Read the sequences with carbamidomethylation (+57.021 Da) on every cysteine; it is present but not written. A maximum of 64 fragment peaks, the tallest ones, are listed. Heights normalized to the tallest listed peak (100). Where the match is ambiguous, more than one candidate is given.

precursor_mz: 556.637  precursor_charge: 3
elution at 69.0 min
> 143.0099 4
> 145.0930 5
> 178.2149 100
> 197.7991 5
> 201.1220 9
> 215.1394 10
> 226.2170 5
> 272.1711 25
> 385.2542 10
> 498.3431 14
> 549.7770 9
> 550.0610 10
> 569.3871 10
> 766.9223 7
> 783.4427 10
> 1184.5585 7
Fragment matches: 215.1394: a2, 272.1711: y2, 385.2542: y3, 498.3431: y4, 569.3871: y5
Likeliest peptide: ELGLEK[GG]EDAALLPR
Confidence: probable
Other candidates: none found
PTMs: a diglycine remnant of ubiquitin on K6
Molecular formula: C72H122N20O25
Matched intensity: 29%
Protein: Killer cell lectin-like receptor subfamily G member 2 (KLRG2, A4D1S0)
Measured neutral mass: 1666.889 Da

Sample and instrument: The specimen is from Homo sapiens. Sample details: strain: HEK293T; material: cells; genotype: mysterin RING finger and RZ finger mutant (H4014N/H4509A) overexpression; extract: K-ε-GG ubiquitin remnant peptide enrichment. Digest: trypsin. Acquired on Orbitrap Fusion Lumos with HCD.